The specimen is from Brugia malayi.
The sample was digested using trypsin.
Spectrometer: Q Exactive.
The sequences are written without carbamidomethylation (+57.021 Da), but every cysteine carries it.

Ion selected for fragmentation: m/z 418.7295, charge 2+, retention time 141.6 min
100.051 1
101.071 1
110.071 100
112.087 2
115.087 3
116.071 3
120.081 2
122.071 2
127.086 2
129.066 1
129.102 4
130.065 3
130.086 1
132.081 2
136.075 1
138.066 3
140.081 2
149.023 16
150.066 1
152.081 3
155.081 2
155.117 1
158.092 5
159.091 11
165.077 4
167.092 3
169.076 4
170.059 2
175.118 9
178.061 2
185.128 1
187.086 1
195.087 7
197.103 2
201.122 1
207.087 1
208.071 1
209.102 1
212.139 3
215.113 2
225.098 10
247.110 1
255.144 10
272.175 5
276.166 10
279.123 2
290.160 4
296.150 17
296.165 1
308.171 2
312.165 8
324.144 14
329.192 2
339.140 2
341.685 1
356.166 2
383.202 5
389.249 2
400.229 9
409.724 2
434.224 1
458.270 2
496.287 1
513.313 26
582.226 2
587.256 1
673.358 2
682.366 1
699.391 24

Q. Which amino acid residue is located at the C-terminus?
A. R, that is, arginine.

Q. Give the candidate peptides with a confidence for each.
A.
1. HWIAGPR, 99%

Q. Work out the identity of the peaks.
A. 101.07 = internal AG-28, 110.07 = H immonium, 112.09 = R-17 immonium, 127.09 = internal GP-28, 129.07 = internal AG, 155.08 = internal GP, 158.09 = y1-17, 159.09 = W immonium, 175.12 = y1, 185.13 = internal IA, 255.14 = y2-17, 296.15 = a2, 312.17 = y3-17, 324.14 = b2, 329.19 = y3, 341.69 = y6-17(2+), 383.20 = y4-17, 400.23 = y4, 409.72 = precursor-18(2+), 496.29 = y5-17, 513.31 = y5, 682.37 = y6-17, 699.39 = y6

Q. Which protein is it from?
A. Strictosidine synthase family protein (Bm10670, A0A4E9G1A5), residues 249 to 255.

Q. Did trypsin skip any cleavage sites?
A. None.

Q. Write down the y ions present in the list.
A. y1, y3, y4, y5 and y6.